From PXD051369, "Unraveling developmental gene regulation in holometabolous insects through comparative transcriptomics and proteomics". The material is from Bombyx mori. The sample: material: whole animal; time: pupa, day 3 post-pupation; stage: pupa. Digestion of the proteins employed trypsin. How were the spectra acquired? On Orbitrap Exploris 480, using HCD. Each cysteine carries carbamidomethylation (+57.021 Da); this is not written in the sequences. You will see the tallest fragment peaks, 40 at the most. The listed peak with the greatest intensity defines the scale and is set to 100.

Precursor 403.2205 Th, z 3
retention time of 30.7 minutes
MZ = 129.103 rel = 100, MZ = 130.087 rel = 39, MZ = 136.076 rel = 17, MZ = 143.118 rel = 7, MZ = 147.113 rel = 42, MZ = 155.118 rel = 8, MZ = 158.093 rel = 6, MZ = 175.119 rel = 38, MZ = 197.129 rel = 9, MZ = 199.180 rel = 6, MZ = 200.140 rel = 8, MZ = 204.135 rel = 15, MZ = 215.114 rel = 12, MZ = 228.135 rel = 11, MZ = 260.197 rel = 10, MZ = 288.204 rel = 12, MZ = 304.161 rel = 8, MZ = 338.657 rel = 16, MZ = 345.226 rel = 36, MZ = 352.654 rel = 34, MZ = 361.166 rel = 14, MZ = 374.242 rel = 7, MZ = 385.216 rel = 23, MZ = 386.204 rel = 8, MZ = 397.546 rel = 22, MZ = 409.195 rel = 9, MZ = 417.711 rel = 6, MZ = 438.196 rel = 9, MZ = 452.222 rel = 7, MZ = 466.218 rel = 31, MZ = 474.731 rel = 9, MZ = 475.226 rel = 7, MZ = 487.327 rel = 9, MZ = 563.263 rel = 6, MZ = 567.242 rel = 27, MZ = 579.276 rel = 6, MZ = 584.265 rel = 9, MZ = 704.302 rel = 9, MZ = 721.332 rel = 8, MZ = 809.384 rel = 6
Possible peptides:
* (+26)-KGENEHINLK, 85%
Calculated monoisotopic mass: 1206.6357 Da; Explained intensity: 63%; Bond coverage: 6 of 9; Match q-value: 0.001; Protein's organism: Bombyx mori; Observed mass: 1206.640 Da
Ions assigned: y1 +K = 147.11, y2 +L = 260.20, y3 +N = 374.24, y4 +I = 487.33, b1 +(+26)-K = 155.12, b5 = 584.27, b6 +H = 721.33, b6²⁺ = 361.17, b7²⁺ +I = 417.71, b8²⁺ +N = 474.73, y1-H2O = 129.10, y1-NH3 = 130.09, b4-NH3 = 438.20, b5-NH3 = 567.24, b6-NH3 = 704.30, b6-NH3²⁺ = 352.65, b7-NH3²⁺ = 409.20, b8-NH3²⁺ = 466.22, p-NH3³⁺ = 397.55, int(IN-CO) = 200.14, int(IN) = 228.14